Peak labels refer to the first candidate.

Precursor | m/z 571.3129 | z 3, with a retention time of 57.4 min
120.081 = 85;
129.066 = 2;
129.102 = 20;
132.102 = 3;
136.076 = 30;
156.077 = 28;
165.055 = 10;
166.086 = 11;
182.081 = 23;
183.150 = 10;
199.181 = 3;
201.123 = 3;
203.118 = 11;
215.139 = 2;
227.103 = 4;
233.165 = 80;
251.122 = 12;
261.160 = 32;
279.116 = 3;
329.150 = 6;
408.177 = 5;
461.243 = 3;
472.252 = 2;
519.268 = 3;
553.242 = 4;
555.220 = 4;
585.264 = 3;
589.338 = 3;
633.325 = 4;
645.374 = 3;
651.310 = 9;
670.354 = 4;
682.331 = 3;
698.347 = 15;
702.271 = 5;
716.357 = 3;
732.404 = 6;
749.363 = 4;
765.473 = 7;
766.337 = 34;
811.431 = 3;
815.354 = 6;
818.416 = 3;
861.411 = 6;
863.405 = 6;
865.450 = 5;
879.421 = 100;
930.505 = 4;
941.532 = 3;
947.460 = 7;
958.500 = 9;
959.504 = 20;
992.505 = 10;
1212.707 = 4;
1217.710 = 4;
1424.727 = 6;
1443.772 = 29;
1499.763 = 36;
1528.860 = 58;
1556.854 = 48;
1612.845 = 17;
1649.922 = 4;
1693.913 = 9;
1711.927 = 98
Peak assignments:
p 1711.927
F immonium 120.081
a15 1528.860
b15 1556.854
b14 1443.772
y1 156.077
y7 765.473
b9 947.460
b8 818.416
b2 129.066
Sequence: AGRGFSLEELRVAGIH
Probability correct: 90%
Other contenders: n/a
Theoretical neutral mass: 1710.9166 Da
Precursor mass error: +0.2 ppm
Intensity explained: 37%
Cleavages seen: 5 of 15
Order taken from the database: A1-G2, R3-E8, L10-G14
Probably mixed in: FLIDRSPEY, 2+, precursor 570.29. Ions: y1 182.081, b2 261.160, y3 408.177, b5 645.374, y5 651.310, b6 732.404, y6 766.337, y7 879.421, b8 958.500, y8 992.505

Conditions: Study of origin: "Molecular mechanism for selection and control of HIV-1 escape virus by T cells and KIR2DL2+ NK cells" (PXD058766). The study covers Homo sapiens and Human immunodeficiency virus 1. Sample details: strain: CD4.221-C*12:02; material: B lymphoblastoid cells; treatment: HIV-1 NL4-3 PolV472A infection; genotype: virus Pol V472A mutant; time: 3 days post infection; extract: HLA class I peptides (W6/32 immunoprecipitation); fraction: even fraction pool. Which protease was used? None; the peptides were measured undigested. Run on Q Exactive HF.